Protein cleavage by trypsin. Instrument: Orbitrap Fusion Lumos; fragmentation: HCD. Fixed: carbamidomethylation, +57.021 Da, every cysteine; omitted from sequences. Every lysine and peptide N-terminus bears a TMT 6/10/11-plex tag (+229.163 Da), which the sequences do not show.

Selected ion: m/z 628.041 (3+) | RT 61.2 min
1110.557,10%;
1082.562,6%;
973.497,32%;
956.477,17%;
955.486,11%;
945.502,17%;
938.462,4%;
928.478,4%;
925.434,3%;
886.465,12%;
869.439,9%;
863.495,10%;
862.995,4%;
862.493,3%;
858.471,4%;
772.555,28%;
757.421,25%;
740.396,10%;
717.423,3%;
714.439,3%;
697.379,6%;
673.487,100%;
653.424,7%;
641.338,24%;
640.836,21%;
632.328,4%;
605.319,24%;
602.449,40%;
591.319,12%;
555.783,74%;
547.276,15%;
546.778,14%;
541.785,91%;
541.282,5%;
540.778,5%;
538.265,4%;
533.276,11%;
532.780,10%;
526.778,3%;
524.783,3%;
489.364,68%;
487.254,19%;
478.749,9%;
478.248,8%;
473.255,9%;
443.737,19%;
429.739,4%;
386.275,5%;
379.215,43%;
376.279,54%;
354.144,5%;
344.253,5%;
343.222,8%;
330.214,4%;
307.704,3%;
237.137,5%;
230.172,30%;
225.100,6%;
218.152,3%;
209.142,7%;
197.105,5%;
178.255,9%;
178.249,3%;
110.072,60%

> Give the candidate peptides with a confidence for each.
RQQDESHVAILK
Confidence in the match: 0.99

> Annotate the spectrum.
Imm-H (110.072) | internal-SH-CO (197.105) | internal-HV-CO (209.142) | internal-SH (225.100) | whole tag (230.172) | internal-HV (237.137) | internal-ESH (354.144) | y1+ (376.279) | b4++ (379.215) | b1+ (386.275) | b5++ (443.737) | b6-H2O++ (478.248) | b6-H2O++ isotope (478.749) | b6++ (487.254) | y2+ (489.364) | b7-H2O++ (546.778) | b7-H2O++ isotope (547.276) | b7++ (555.783) | y3+ (602.449) | b8++ (605.319) | b9-NH3++ (632.328) | b9++ (640.836) | b9++ isotope (641.338) | y4+ (673.487) | b10++ (697.379) | b4-NH3+ (740.396) | b4+ (757.421) | y5+ (772.555) | a5+ (858.471) | b5-NH3+ (869.439) | b5+ (886.465) | a6+ (945.502) | b6-H2O+ (955.486) | b6-NH3+ (956.477) | b6+ (973.497) | a7+ (1082.562) | b7+ (1110.557)

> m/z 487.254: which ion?
At m/z 487.254: b6++, corresponding to the first 6 residues (RQQDES), charge 2+.

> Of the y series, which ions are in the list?
y1, y2, y3, y4 and y5.

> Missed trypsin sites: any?
Missed after R1; count 1.